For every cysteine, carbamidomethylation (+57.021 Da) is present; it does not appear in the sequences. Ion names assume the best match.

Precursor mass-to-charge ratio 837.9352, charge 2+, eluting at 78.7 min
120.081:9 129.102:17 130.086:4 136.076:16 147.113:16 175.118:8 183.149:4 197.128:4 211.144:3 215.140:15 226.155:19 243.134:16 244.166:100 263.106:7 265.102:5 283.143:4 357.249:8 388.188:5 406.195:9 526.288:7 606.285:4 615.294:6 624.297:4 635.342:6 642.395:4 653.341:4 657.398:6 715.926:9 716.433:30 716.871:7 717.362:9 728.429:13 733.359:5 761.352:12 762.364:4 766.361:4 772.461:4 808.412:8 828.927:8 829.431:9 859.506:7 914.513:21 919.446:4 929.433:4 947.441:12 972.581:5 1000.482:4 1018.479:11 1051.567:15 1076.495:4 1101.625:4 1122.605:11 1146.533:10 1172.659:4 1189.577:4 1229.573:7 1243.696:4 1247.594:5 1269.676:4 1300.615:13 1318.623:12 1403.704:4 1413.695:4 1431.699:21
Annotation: y1 at 147.11, y2 at 244.17, y3 at 357.25, y7 at 657.40, y8 at 728.43, y9 at 914.51, y10 at 1051.57, y10 2+ at 526.29, y11 at 1122.61, y12 at 1269.68, y12 2+ at 635.34, y13 2+ at 716.87, b2 at 243.13, b3 at 406.20, b5 at 624.30, b7 at 947.44, b8 at 1018.48, b10 at 1146.53, b11 at 1247.59, b12 at 1318.62, b13 at 1431.70, y1-H2O at 129.10, y1-NH3 at 130.09, y2-H2O at 226.16, b3-H2O at 388.19, b5-H2O at 606.29, b7-H2O at 929.43, b11-H2O at 1229.57, b11-H2O 2+ at 615.29, b12-H2O at 1300.62, b13-H2O at 1413.70, a2 at 215.14, a7 at 919.45, a13 at 1403.70, precursor-H2O 2+ at 828.93, precursor-NH3 2+ at 829.43, LP-CO internal at 183.15, LP internal at 211.14, imm(F) at 120.08, imm(Y) at 136.08
Candidate: EIYFAHWAGATALPK (secure)
Modified residues: none
Molecular formula: C81H115N19O20
Error: -0.4 ppm
Intensity explained: 75%
Bonds covered: 12 of 14
Neutral mass: 1673.856 Da
Order taken from the database: E1-I2, G9-A10
Another precursor seems to contribute: SESEAAELSAALIQTR, charge 2, m/z 838.42; its peaks: y1 at 175.12, y9 at 972.58, y10 at 1101.63, y11 at 1172.66, y12 at 1243.70

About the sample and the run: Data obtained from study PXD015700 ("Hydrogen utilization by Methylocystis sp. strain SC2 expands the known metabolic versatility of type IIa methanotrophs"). The biological material was derived from Methylocystis hydrogenophila. The study tests whether the type IIa methanotroph Methylocystis sp. strain SC2 can use hydrogen together with methane to raise biomass and protein yield. Cultures were grown at different CH4/O2 ratios with or without added H2, and their proteomes were compared by label-free proteomics. Sample details: strain: SC2; material: cells. Protease for the digest: trypsin. Recorded on Q Exactive.